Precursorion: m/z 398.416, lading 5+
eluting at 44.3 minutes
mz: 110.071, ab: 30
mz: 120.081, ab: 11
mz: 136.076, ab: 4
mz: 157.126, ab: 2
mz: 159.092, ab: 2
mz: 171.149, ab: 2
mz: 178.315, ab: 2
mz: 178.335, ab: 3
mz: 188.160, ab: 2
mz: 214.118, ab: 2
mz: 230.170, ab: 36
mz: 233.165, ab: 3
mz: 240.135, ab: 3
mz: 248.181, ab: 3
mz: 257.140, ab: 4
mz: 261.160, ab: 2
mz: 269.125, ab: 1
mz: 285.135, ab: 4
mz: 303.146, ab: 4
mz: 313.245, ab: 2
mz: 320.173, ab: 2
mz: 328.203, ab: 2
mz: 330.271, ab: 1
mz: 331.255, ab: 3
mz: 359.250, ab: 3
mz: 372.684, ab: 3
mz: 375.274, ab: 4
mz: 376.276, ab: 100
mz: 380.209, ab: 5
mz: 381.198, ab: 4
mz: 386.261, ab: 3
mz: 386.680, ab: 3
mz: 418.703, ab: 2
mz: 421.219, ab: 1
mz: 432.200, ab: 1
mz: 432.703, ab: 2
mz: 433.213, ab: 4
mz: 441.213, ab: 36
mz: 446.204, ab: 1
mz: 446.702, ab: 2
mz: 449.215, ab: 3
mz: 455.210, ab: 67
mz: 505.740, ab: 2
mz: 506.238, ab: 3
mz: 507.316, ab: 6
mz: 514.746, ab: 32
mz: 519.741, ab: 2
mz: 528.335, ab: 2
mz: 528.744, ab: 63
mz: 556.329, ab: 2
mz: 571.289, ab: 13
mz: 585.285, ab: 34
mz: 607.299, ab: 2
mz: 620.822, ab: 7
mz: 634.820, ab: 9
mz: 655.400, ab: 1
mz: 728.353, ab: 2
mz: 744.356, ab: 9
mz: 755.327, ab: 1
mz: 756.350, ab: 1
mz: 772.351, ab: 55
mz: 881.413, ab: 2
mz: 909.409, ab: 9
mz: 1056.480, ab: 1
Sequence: YREWHHFLVVNMK(+229.16)
Reliability: 0.99
Could also be: none
Molecular formula: C91[13C]4H139N24[15N]O20S; Share of listed intensity explained: 75%; Bond coverage: 9 of 12; Residues the ladder does not order: Y1-R2, W4-H5, V10-N11
Explained peaks: immonium H = 110.07, immonium F = 120.08, immonium Y = 136.08, immonium W = 159.09, internal VN = 214.12, tag ion = 230.17, internal FL-CO = 233.17, internal HF-CO = 257.14, internal FL = 261.16, internal HF = 285.14, b2-NH3 = 303.15, b2 = 320.17, y1-NH3 = 359.25, y1 = 376.28, b5++ = 386.68, a3 = 421.22, b6-H2O++ = 446.20, b6-H2O++ iso1 = 446.70, b3 = 449.22, b6++ = 455.21, y2 = 507.32, b7-H2O++ = 519.74, b7++ = 528.74, b8++ = 585.29, b9++ = 634.82, a5 = 744.36, b5-NH3 = 755.33, b5 = 772.35, a6 = 881.41, b6 = 909.41, b7 = 1056.48

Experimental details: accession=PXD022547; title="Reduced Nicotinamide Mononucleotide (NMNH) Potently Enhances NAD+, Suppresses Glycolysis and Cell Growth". Species of origin: Homo sapiens. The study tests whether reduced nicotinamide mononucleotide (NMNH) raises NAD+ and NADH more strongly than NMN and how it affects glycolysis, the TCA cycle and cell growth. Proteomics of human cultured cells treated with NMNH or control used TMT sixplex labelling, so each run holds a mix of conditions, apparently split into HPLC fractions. Sample conditions: material: cultured cells. The protease used was trypsin. Mass spectrometer Orbitrap Fusion Lumos, fragmentation HCD.